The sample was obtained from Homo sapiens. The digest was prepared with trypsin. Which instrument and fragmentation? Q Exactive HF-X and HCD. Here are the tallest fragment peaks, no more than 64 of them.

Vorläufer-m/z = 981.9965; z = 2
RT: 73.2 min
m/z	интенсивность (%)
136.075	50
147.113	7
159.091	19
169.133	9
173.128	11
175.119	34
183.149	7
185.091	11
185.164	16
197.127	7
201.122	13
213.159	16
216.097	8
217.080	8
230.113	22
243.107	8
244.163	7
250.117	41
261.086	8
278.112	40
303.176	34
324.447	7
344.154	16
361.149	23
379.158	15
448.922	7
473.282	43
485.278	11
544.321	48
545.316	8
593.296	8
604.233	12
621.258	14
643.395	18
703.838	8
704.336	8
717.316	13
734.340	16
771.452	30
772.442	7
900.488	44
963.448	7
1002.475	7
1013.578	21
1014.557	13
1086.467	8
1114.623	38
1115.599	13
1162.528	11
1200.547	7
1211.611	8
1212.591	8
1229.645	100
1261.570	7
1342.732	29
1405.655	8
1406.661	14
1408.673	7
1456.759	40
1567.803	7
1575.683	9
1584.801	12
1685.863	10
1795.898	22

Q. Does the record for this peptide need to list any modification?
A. No modifications to list.

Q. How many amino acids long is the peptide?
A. Residue count: 17.

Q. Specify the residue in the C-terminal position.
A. The residue is arginine (R).

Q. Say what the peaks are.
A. 175.119 y1, 303.176 y2, 473.282 y4, 544.321 y5, 643.395 y6, 771.452 y7, 900.488 y8, 1013.578 y9, 1114.623 y10, 1229.645 y11, 1342.732 y12, 1456.759 y13, 1685.863 y15, 278.112 b2, 379.158 b3, 621.258 b5, 734.340 b6, 1567.803 y14-NH3, 261.086 b2-NH3, 361.149 b3-H2O, 604.233 b5-NH3, 717.316 b6-NH3, 250.117 a2, 217.080 internal DT, 230.113 internal TQ, 243.107 internal QN, 344.154 internal TQN, 136.075 immonium Y

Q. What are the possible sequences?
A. NYTQNIDTLEQVAGIQR (confident)

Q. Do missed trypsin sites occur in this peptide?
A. It has none.

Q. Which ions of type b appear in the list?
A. b2, b3, b5 and b6.